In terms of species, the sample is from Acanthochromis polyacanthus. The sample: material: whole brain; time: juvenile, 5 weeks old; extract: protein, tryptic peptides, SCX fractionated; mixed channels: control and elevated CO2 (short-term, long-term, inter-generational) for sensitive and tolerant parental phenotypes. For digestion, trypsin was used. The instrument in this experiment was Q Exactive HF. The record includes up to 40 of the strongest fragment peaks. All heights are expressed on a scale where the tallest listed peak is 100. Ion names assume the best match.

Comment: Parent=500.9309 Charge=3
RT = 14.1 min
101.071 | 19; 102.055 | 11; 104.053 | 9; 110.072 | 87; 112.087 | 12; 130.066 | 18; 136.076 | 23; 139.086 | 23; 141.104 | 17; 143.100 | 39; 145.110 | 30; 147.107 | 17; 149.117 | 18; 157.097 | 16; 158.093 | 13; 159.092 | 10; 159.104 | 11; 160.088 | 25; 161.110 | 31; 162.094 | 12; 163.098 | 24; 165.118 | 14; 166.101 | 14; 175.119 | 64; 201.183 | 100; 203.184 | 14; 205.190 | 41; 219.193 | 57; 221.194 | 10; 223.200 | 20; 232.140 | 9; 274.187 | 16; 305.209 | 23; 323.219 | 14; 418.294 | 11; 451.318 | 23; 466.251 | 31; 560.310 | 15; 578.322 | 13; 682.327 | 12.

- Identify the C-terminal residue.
  It is arginine (R).

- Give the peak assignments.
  [(175.119, "y1+ +R"), (232.140, "y2+ +G"), (466.251, "y4+ +PH"), (682.327, "y6+ +SE"), (578.322, "b2+ +(itraq8)-WS"), (158.093, "y1-NH3+"), (560.310, "b2-H2O+"), (101.071, "Q immonium"), (102.055, "E immonium"), (110.072, "H immonium"), (112.087, "R-NH3 immonium"), (159.092, "W immonium")]

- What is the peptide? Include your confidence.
  - (itraq8)-WSLQSEPHGR (very strong, 99%)

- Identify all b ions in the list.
  b2.

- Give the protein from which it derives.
  Fascin (A0A3Q1G616), residues 105 to 114 (not unique: other genes encoding it, 1).

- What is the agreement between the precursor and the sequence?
  -5.3 ppm, based on a calculated m/z of 500.9335.

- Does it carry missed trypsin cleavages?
  No.